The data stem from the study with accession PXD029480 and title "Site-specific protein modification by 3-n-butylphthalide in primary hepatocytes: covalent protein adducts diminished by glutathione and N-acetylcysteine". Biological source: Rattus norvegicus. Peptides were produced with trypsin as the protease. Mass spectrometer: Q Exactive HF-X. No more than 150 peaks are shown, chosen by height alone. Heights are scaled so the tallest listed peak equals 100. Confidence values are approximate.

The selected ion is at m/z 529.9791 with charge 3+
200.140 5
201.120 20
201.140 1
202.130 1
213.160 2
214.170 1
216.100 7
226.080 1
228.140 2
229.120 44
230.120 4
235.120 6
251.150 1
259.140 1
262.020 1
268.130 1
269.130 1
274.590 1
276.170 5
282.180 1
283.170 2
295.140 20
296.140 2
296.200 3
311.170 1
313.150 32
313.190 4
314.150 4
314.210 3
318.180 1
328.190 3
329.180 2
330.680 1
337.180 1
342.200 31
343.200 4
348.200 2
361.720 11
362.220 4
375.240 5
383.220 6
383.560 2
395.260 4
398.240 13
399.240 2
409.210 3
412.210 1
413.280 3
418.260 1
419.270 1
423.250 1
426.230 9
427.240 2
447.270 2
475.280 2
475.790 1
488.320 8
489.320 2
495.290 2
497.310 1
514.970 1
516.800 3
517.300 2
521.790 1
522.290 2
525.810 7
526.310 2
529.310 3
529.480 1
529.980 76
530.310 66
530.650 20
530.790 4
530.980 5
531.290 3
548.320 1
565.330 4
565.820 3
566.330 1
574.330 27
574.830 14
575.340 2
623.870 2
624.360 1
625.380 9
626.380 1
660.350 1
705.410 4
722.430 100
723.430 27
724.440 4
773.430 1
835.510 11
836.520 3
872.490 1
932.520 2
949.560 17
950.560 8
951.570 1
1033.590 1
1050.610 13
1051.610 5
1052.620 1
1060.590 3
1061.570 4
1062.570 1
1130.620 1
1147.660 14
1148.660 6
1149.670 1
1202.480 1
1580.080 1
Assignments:
276.17 → y2 +TR
375.24 → y3 +V
488.32 → y4 +L
625.38 → y5 +H
313.19 → y5^2
722.43 → y6 +P
361.72 → y6^2
835.51 → y7 +L
418.26 → y7^2
949.56 → y8 +N
475.28 → y8^2
1050.61 → y9 +T
525.81 → y9^2
1147.66 → y10 +P
574.33 → y10^2
623.87 → y11^2 +V
229.12 → b2 +ID
342.20 → b3 +L
259.14 → y2-NH3
705.41 → y6-NH3
932.52 → y8-NH3
1033.59 → y9-NH3
516.80 → y9-H2O^2
1130.62 → y10-NH3
565.33 → y10-H2O^2
565.82 → y10-NH3^2
201.12 → a2
314.21 → a3
529.98 → parent^3
213.16 → int LV
216.10 → int TN
235.12 → int PH
251.15 → int HL
295.14 → int PTN-H2O
311.17 → int TNL-H2O
313.15 → int PTN
328.19 → int DLV
329.18 → int TNL
447.27 → int PHLV
548.32 → int PHLVT
660.35 → int PTNLPH
296.14 → int PTN-H2O 13C
314.15 → int PTN 13C
343.20 → b3 13C
362.22 → y6^2 13C
489.32 → y4 13C
517.30 → y9-H2O^2 13C
526.31 → y9^2 13C
530.31 → parent^3 13C
574.83 → y10^2 13C
626.38 → y5 13C
723.43 → y6 13C
724.44 → y6 13C2
836.52 → y7 13C
950.56 → y8 13C
951.57 → y8 13C2
1051.61 → y9 13C
1052.62 → y9 13C2
1148.66 → y10 13C
1149.67 → y10 13C2
Suggested sequence: IDLVPTNLPHLVTR, probability 0.99
Elemental formula: C72H122N20O20
Calculated monoisotopic mass: 1586.9144 Da
Bonds covered: 11 of 13
Neutral mass: 1586.915 Da
Termini: one end was not made by the enzyme
Residues the ladder does not order: I1-D2, T13-R14